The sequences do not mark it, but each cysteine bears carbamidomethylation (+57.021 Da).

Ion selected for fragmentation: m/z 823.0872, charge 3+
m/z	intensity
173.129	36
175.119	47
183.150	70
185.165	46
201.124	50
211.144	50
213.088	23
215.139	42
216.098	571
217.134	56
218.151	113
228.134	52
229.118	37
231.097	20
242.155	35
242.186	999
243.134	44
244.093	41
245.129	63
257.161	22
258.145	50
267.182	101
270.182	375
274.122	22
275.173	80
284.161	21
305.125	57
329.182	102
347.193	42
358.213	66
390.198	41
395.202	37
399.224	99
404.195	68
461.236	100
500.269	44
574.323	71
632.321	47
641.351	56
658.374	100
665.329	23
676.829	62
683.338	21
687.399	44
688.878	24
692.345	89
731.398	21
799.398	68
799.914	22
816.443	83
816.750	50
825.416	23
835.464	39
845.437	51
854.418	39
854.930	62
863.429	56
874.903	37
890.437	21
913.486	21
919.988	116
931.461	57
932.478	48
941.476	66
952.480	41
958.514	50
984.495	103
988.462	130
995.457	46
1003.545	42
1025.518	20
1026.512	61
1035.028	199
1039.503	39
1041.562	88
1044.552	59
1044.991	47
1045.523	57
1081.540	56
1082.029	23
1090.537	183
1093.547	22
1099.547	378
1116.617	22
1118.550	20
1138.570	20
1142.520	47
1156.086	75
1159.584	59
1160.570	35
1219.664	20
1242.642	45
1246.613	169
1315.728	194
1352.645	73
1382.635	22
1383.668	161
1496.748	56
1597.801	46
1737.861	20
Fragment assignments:
m/z 218.151: y2 +AK
m/z 347.193: y3 +E
m/z 461.236: y4 +N
m/z 574.323: y5 +L
m/z 687.399: y6 +L
m/z 816.443: y7 +E
m/z 931.461: y8 +D
m/z 1044.552: y9 +L
m/z 1159.584: y10 +D
m/z 1246.613: y11 +S
m/z 1383.668: y12 +H
m/z 692.345: y12++
m/z 1496.748: y13 +L
m/z 1597.801: y14 +T
m/z 799.398: y14++
m/z 863.429: y15++ +Q
m/z 919.988: y16++ +L
m/z 984.495: y17++ +E
m/z 1035.028: y18++ +T
m/z 1099.547: y19++ +E
m/z 1156.086: y20++ +L
m/z 270.182: b2 +K(fo)L
m/z 399.224: b3 +E
m/z 500.269: b4 +T
m/z 201.124: y2-NH3
m/z 329.182: y3-H2O
m/z 683.338: y12-H2O++
m/z 854.418: y15-H2O++
m/z 854.930: y15-NH3++
m/z 1026.512: y18-NH3++
m/z 1090.537: y19-H2O++
m/z 242.186: a2
m/z 213.088: int(ET-H2O)
m/z 215.139: int(TL)
m/z 216.098: int(NE-CO)
m/z 228.134: int(LN)
m/z 229.118: int(DL)
m/z 231.097: int(ET)
m/z 243.134: int(LE)
m/z 244.093: int(NE)
Call: K(fo)LETELQTLHSDLDELLNEAK - 90%
Chemical formula: C106H175N27O40; Precursor error: -3.7 ppm; Share of listed intensity explained: 64%; Bonds covered: 19 of 20; Precursor neutral mass: 2466.240 Da; Order not shown by the fragments: A20-K21

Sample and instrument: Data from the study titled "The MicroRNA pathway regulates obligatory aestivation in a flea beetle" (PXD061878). Taxon: Psylliodes chrysocephalus. The study asks whether the microRNA pathway regulates obligatory summer dormancy (aestivation) in the cabbage stem flea beetle. Female adults fed dsRNA against Dicer-1 and Drosha, or control dsRNA against GFP, were sampled before aestivation (5 days) and during aestivation (15 days), with controls also at 30 days. Whole-body proteomes were compared by label-free quantification. Sample details: material: whole body, adult females (pool of 4). The sample was digested using trypsin. Spectra from Q Exactive, fragmentation method HCD.